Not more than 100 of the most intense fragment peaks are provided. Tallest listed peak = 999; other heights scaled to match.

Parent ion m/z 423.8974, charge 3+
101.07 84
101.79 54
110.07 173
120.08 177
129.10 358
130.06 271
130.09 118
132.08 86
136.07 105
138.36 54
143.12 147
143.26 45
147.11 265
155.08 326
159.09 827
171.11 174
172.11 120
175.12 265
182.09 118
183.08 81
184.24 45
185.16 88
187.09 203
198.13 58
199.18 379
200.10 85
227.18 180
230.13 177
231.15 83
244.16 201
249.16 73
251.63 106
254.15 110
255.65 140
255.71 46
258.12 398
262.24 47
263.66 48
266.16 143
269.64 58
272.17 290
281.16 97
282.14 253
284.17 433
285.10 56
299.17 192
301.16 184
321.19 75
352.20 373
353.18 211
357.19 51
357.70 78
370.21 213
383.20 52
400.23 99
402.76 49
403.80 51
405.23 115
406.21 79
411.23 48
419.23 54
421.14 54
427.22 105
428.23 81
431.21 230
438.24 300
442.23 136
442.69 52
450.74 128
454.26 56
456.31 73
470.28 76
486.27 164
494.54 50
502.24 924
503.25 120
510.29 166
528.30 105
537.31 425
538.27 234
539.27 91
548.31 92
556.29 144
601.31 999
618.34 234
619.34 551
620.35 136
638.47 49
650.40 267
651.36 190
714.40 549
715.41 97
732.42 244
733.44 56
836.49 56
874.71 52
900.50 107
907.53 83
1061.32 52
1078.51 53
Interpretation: QAVAWLVAM(+15.99)HK - 0.99
Mods: oxidation on M9; Formula: C58H92N16O14S; Mass error: +0.3 ppm; Share of listed intensity explained: 61%; Bonds covered: 9 of 10; Organism: Homo sapiens; Measured neutral mass: 1268.670 Da
Fragment matches: 101.07 a(1), 110.07 imm(H), 129.10 y(1)-H2O, 130.09 y(1)-NH3, 143.12 internal AV-CO, 147.11 y(1), 159.09 imm(W), 171.11 internal AV, 172.11 a(2), 182.09 b(2)-H2O, 183.08 b(2)-NH3, 200.10 b(2), 230.13 internal AW-CO, 251.63 y(4)^2, 258.12 internal AW, 266.16 y(2)-H2O, 281.16 b(3)-H2O, 282.14 b(3)-NH3, 284.17 y(2), 285.10 internal M(+15.99)H, 299.17 b(3), 301.16 y(5)^2, 352.20 b(4)-H2O, 353.18 b(4)-NH3, 357.19 internal VAW, 357.70 y(6)^2, 370.21 b(4), 431.21 y(3), 438.24 y(4)-CH4SO, 442.23 y(7)-NH3^2, 450.74 y(7)^2, 454.26 y(8)-CH4SO^2, 486.27 y(8)^2, 502.24 y(4), 528.30 a(5), 537.31 y(5)-CH4SO, 538.27 b(5)-H2O, 539.27 b(5)-NH3, 556.29 b(5), 601.31 y(5), 650.40 y(6)-CH4SO, 651.36 b(6)-H2O, 714.40 y(6)

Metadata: Taxonomy: Homo sapiens. The proteins were cleaved with trypsin. The peptide ions were fragmented by HCD.